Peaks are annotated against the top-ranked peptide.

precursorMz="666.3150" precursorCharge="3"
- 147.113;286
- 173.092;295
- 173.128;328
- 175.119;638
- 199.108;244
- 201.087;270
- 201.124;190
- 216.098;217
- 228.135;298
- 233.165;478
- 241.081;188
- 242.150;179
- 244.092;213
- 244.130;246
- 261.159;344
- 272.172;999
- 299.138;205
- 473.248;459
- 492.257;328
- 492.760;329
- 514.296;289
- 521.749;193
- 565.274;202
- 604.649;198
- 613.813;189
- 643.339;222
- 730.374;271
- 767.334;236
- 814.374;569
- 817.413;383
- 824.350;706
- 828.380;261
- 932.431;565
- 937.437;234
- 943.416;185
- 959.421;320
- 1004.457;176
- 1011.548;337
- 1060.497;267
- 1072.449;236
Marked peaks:
175.119 → y1
272.172 → y2
514.296 → y4
643.339 → y5
730.374 → y6
817.413 → y7
932.431 → y8
1060.497 → y9
565.274 → b5
767.334 → b7
824.350 → b8
937.437 → b9
521.749 → y9-H2O++
216.098 → int QD-CO
242.150 → int LQ
244.092 → int QD
Plausible peptides:
  HEIANSDGLQDSSEELPR, firm
Calculated monoisotopic mass: 1995.9134 Da
Error: +4.9 ppm
Backbone bonds with an ion: 11 of 17
Protein match: Nibrin (Nbn, Q9R207)
Location: 633-650
Taxon: Mus musculus
Precursor neutral mass: 1995.923 Da
Likely interfering peptide: LFEEPEDPSNR, 2+, precursor 666.81. Ions: b2 261.159, y4 473.248, y7 814.374, y8 943.416, y9 1072.449

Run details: Sample from Mus musculus. Digestion of the proteins employed trypsin. Fragmentation by HCD; spectra measured on Q Exactive Plus.